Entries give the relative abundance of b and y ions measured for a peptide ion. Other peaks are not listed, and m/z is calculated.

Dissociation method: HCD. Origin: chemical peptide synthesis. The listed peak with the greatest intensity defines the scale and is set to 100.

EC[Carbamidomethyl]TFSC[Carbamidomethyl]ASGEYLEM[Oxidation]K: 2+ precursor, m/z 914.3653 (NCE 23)
147.113	13	y(1)+
290.081	38	b(2)+
294.148	33	y(2)+
391.128	29	b(3)+
423.191	55	y(3)+
536.275	39	y(4)+
538.197	15	b(4)+
625.229	14	b(5)+
645.771	4	y(11)++
699.338	47	y(5)+
719.305	12	y(12)++
769.829	26	y(13)++
785.259	10	b(6)+
828.381	9	y(6)+
856.296	15	b(7)+
885.402	66	y(7)+
943.328	10	b(8)+
972.434	100	y(8)+
1043.471	61	y(9)+
1129.392	10	b(10)+
1203.502	60	y(10)+
1290.534	100	y(11)+
1292.456	10	b(11)+
1405.540	10	b(12)+
1437.603	24	y(12)+
1534.583	3	b(13)+
1538.650	20	y(13)+

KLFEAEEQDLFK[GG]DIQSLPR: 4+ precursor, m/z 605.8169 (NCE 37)
175.119	23	y(1)+
242.186	8	b(2)+
272.172	54	y(2)+
385.256	16	y(3)+
389.255	8	b(3)+
424.213	7	b(7)++
472.288	100	y(4)+
518.297	17	b(4)+
535.801	8	y(8)++
589.334	26	b(5)+
600.346	67	y(5)+
609.336	15	y(9)++
713.430	27	y(6)+
718.377	25	b(6)+
828.457	52	y(7)+
847.420	17	b(7)+
975.478	4	b(8)+
1070.595	16	y(8)+
1090.505	22	b(9)+
1203.589	6	b(10)+
1217.664	8	y(9)+
1350.658	5	b(11)+

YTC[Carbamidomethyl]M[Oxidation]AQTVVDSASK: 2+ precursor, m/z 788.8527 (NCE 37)
147.113	35	y(1)+
234.145	69	y(2)+
265.118	15	b(2)+
305.182	31	y(3)+
392.214	100	y(4)+
425.149	17	b(3)+
507.241	75	y(5)+
572.184	11	b(4)+
606.309	93	y(6)+
656.797	8	y(12)++
705.378	35	y(7)+
806.425	75	y(8)+
934.484	31	y(9)+
1005.521	72	y(10)+
1152.557	13	y(11)+

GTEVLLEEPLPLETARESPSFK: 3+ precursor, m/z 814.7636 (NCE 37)
147.113	15	y(1)+
159.076	18	b(2)+
288.119	54	b(3)+
294.181	21	y(2)+
381.213	5	y(3)+
387.187	28	b(4)+
478.266	19	y(4)+
500.271	9	b(5)+
565.298	7	y(5)+
576.288	3	y(10)++
632.830	4	y(11)++
681.357	99	y(12)++
694.341	2	y(6)+
737.899	10	y(13)++
786.425	25	y(14)++
850.442	4	y(7)+
850.946	4	y(15)++
915.468	5	y(16)++
921.479	7	y(8)+
939.496	2	b(17)++
968.494	1	b(9)+
972.010	4	y(17)++
1022.527	17	y(9)+
1028.552	3	y(18)++
1151.569	17	y(10)+
1264.653	12	y(11)+
1361.706	100	y(12)+
1474.790	8	y(13)+
1571.843	17	y(14)+
1700.885	2	y(15)+

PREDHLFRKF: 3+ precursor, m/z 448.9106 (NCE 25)
166.086	9	y(1)+
249.619	5	b(4)++
254.161	4	b(2)+
294.181	4	y(2)+
318.148	89	b(5)++
355.721	39	y(5)++
374.690	38	b(6)++
383.204	11	b(3)+
424.250	64	y(6)++
450.282	9	y(3)+
481.764	13	y(7)++
498.231	61	b(4)+
526.275	4	b(8)++
546.285	3	y(8)++
590.323	16	b(9)++
597.351	100	y(4)+
624.336	3	y(9)++
635.290	67	b(5)+
710.435	49	y(5)+
748.374	1	b(6)+